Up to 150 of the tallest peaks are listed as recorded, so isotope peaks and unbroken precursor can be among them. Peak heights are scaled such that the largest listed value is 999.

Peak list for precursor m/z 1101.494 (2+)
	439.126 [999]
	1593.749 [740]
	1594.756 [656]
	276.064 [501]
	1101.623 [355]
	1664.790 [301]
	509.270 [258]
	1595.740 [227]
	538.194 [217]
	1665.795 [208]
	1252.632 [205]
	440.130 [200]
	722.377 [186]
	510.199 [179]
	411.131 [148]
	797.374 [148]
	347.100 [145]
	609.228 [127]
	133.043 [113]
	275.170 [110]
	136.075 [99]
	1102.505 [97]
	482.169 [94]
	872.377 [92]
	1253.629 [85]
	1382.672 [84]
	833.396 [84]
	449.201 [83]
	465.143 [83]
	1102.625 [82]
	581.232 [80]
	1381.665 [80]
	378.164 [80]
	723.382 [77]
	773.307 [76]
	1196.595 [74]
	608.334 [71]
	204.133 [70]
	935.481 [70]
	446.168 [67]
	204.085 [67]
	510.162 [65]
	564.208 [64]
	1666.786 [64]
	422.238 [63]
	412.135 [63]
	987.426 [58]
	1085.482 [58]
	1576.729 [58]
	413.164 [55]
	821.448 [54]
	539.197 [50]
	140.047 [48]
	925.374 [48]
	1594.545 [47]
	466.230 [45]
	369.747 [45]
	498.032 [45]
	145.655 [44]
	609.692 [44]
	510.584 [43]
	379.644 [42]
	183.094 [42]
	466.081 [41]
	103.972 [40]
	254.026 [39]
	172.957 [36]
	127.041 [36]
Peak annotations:
133.04 a1+
136.08 imm. Y
204.13 y2+
275.17 y3+
276.06 b2+
378.16 internal-DYV
411.13 a3+
412.14 a3+ 13C
413.16 internal-APDE
422.24 y4+
439.13 b3+
440.13 b3+ 13C
449.20 internal-DYVA
509.27 y5+
510.20 a4+
538.19 b4+
539.20 b4+ 13C
581.23 a5+
608.33 y6+
609.23 b5+
722.38 y7+
723.38 y7+ 13C
797.37 y15++
821.45 y8+
1252.63 y12+
1253.63 y12+ 13C
1381.67 y13+
1382.67 y13+ 13C
1576.73 y15-NH3+
1593.75 y15+
1594.76 y15+ 13C
1664.79 y16+
1665.80 y16+ 13C
1666.79 y16+ 13C2
Possible identities: {"C(cam)DYVAPDEGPYNVNVSFAGK": "99%"}
Molecular formula: C97H140N24O33S | Calculated monoisotopic mass: 2200.9735 Da | Bonds covered: 13 of 19 | Protein match: Filamin-A-like (LOC116305872, A0A6P8IWE9) | Position in protein: 1002-1021 | Precursor neutral mass: 2200.973 Da | Order taken from the database: C1-D2, P6-D7, G9-N12, G19-K20

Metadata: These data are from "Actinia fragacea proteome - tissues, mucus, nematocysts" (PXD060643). The sample was taken from Actinia fragacea. Enzyme: trypsin. Instrument used: Q Exactive HF.